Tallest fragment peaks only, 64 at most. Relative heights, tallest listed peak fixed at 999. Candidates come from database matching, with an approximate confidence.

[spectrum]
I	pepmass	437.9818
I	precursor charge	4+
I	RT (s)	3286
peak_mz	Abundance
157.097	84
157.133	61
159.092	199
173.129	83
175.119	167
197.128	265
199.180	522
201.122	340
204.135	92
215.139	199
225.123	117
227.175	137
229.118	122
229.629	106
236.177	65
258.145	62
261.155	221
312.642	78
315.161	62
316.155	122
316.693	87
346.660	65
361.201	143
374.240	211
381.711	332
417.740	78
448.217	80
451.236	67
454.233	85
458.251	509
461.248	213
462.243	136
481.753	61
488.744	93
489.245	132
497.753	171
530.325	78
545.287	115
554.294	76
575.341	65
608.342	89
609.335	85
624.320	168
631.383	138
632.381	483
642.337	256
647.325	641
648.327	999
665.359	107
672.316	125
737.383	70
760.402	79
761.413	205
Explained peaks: y1 175.119, y2 361.201, y3 458.251, y3^2+ 229.629, y4 545.287, y5 642.337, b2 229.118, b8^2+ 454.233, b9^2+ 497.753, b10^2+ 554.294, y5-H2O 624.320, b9-H2O^2+ 488.744, b9-NH3^2+ 489.245, a2 201.122, imm. W 159.092
Interpretation: VEELKGHNSLPSPWR [99%]
Elemental formula: C78H121N23O23; Calculated monoisotopic mass: 1747.9006 Da; Bond coverage: 8 of 14; Residues whose order the peaks leave open: V1-E2, E3-N8
Further peaks fit a co-eluting peptide: MKEIAEAYLGGK (3+, m/z 437.23): y2 204.135, y3 261.155, y4 374.240, y6 608.342, y7 737.383

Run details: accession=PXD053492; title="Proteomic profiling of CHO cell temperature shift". Material from Cricetulus griseus was analysed. Recorded for this sample: strain: CHO-K1 (monoclonal antibody producing); material: cells; medium: SFM-II; treatment: 37 °C (no shift). The sample was digested using trypsin. Fragment spectra were generated by HCD and measured on Orbitrap Eclipse.